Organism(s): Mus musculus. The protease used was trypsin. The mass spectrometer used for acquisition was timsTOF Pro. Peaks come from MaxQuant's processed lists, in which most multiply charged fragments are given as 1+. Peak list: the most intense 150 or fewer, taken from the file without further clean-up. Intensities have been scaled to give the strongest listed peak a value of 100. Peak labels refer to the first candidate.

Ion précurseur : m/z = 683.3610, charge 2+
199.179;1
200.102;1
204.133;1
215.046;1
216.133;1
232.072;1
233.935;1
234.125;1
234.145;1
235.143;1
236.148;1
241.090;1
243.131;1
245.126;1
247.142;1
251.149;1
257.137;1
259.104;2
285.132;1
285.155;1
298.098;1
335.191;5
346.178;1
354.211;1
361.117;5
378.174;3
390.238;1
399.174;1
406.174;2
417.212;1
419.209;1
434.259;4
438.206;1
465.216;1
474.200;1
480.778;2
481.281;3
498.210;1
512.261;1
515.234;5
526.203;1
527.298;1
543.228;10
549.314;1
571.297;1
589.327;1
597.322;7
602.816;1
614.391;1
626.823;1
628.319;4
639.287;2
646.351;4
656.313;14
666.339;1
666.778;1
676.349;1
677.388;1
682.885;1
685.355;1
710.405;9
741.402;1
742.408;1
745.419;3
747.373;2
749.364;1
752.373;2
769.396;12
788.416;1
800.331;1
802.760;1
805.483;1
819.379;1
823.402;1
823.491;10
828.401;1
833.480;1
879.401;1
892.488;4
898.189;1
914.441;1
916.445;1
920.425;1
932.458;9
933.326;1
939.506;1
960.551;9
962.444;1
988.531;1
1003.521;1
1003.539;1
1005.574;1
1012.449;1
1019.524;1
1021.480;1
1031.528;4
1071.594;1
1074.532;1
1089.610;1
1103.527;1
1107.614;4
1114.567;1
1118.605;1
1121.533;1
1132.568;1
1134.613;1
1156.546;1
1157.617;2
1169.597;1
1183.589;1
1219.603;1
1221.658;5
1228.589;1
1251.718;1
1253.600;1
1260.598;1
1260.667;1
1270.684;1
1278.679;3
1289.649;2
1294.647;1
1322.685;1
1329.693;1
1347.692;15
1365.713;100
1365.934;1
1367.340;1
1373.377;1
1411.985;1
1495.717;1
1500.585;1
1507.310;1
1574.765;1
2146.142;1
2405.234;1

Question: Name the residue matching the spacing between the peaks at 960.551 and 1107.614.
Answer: The gap equals 147.063 and corresponds to phenylalanine (F), which has a residue mass of 147.068.

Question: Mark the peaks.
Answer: 1365.713 precursor, 656.313 b6, 769.396 b7, 543.228 b5, 823.491 y7, 960.551 y8, 710.405 y6, 932.458 b8, 597.322 y5, 515.234 a5, 1221.658 y10, 335.191 y3, 434.259 y4, 1031.528 b9, 628.319 a6, 1107.614 y9, 1278.679 y11, 378.174 a4, 259.104 b3, 480.778 y8^2, 752.373 b7-17, 406.174 b4, 639.287 b6-17, 1132.568 b10, 399.174 internal-NFH, 1089.610 y9-18, 527.298 internal-HLIY, 251.149 internal-HL, 512.261 internal-NFHL, 805.483 y7-18, 390.238 internal-LIY, 1003.539 a9, 1219.603 b11, 234.145 y2, 526.203 b5-17, 1114.567 b10-18, 216.133 y2-18, 602.816 y10-17^2, 285.132 internal-FH, 741.402 a7, 257.137 internal-FH-28, 914.441 b8-18, 1260.667 y11-18, 241.090 b3-18

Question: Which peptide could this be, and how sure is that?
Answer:
  SGNFHLIYVTSK	very strong

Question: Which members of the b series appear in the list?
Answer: b3, b4, b5, b6, b7, b8, b9, b10 and b11.

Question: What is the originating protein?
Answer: Kinetochore-associated protein 1 (Kntc1, Q8C3Y4), residues 105 to 116.